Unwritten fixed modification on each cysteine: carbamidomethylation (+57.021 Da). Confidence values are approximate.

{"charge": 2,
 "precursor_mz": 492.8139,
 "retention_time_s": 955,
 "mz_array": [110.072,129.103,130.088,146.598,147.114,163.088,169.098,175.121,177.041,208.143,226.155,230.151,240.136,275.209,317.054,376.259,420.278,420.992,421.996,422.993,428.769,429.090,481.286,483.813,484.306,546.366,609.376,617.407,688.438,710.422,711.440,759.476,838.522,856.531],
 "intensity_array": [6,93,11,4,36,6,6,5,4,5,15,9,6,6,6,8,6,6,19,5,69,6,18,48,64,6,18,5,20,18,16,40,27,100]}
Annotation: 147.114 y1, 275.209 y2, 376.259 y3, 546.366 y5, 617.407 y6, 688.438 y7, 759.476 y8, 856.531 y9, 428.769 y9(2+), 226.155 b2, 609.376 b7, 710.422 b8, 838.522 b9, 129.103 y1-18, 130.088 y1-17, 208.143 b2-18, 483.813 prec-18(2+), 484.306 prec-17(2+), 169.098 int(PA), 230.151 int(TK), 240.136 int(PAA)
Call: KPAAAAVTKK (high)
Mods: none; Chemical formula: C44H81N13O12; Calculated mass: 983.6128 Da; Precursor error: +0.5 ppm; Cleavages seen: 8 of 9; Neutral mass: 983.613 Da; Stretches of unproven order: A6-V7

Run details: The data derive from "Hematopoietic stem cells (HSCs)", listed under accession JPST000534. The sample originates from Mus musculus. The sample: material: hematopoietic stem cells. The peptides result from digestion with trypsin. MS instrument: Orbitrap Fusion Lumos.